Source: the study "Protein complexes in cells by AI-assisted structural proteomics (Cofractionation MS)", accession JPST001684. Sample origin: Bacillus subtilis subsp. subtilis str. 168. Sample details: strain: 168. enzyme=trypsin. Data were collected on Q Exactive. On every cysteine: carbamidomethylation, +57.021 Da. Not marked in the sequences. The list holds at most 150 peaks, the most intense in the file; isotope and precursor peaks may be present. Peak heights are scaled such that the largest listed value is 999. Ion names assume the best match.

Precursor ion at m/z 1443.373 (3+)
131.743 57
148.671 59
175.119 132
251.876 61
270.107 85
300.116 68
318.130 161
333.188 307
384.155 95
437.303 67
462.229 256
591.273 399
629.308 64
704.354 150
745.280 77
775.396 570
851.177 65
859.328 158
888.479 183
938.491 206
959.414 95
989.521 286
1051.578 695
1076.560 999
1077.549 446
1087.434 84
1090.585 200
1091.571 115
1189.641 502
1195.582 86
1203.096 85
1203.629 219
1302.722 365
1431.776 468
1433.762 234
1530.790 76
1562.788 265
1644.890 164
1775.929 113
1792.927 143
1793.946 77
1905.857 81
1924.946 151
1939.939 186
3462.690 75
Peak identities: y1 +R = 175.119, y3 +GT = 333.188, y4 +E = 462.229, y5 +E = 591.273, y6 +I = 704.354, y7 +A = 775.396, y8 +I = 888.479, y9 +T = 989.521, y10 +S = 1076.560, y11 +I = 1189.641, y12 +L = 1302.722, y13 +E = 1431.776, y15 +NV = 1644.890, y16 +M = 1775.929, b3 +TTD = 318.130, b9 = 938.491, b10 +L = 1051.578, b14 = 1433.762, b15 +E = 1562.788, b17 +MV = 1792.927, b18 +M[+15.9949] = 1939.939, b3-H2O = 300.116, b36-H2O^2 = 1924.946, internal PGD = 270.107, b17 13C = 1793.946
Sequences that fit:
  TTDVTGIIHLPEGVEMVM[+15.9949]PGDNTEMNVELISTIAIEEGTR - fairly confident, 90%
Elemental formula: C183H303N47O67S3
Calculated monoisotopic mass: 4327.0910 Da
Intensity explained: 76%
Backbone bonds with an ion: 21 of 39
Species: Bacillus subtilis
Neutral mass: 4327.097 Da
Residues the ladder does not order: T1-D3, V4-H9, P11-V14, M16-V17, P19-E24, N26-V27, G38-T39